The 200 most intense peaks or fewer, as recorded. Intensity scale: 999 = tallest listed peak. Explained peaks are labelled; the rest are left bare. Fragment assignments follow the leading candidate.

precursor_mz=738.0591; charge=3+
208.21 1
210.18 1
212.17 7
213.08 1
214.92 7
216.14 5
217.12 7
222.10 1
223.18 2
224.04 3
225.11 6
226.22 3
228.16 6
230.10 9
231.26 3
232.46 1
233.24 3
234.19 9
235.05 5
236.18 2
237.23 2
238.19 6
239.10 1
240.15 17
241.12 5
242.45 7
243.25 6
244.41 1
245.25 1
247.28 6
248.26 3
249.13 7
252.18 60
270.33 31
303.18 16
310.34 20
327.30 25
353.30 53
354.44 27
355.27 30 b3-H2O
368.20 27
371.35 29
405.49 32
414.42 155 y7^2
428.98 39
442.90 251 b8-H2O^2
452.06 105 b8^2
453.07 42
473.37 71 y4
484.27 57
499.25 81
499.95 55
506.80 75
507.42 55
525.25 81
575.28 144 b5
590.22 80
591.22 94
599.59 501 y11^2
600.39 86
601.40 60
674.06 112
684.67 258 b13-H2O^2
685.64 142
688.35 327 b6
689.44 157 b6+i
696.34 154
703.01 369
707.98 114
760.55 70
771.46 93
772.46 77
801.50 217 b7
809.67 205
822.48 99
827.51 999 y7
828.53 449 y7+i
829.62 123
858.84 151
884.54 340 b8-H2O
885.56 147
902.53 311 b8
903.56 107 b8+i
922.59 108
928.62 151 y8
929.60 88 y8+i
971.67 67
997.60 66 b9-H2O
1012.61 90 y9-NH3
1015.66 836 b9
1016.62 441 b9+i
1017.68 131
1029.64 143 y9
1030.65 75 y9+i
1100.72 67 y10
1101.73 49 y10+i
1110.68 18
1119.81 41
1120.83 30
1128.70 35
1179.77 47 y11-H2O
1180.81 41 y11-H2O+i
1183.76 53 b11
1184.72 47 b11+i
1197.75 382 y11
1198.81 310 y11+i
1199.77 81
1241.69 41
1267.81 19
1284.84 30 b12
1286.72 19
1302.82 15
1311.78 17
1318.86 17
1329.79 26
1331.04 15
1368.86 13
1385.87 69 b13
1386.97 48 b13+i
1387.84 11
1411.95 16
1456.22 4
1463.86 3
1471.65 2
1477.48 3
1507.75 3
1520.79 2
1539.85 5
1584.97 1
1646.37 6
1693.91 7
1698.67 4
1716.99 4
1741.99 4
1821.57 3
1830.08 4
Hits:
1. (ac)-RSSSDLITLPATTPPC(cam)PTKK | favoured, 80%

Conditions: In terms of species, the sample is from Homo sapiens. The sample: strain: MDA-MB-231; material: cells; extract: avidin pulldown of biotinylated proteins. Proteins were proteolysed with trypsin. Instrument used: LTQ Orbitrap Velos. MS2 resolution: low (0.5 m/z tolerance).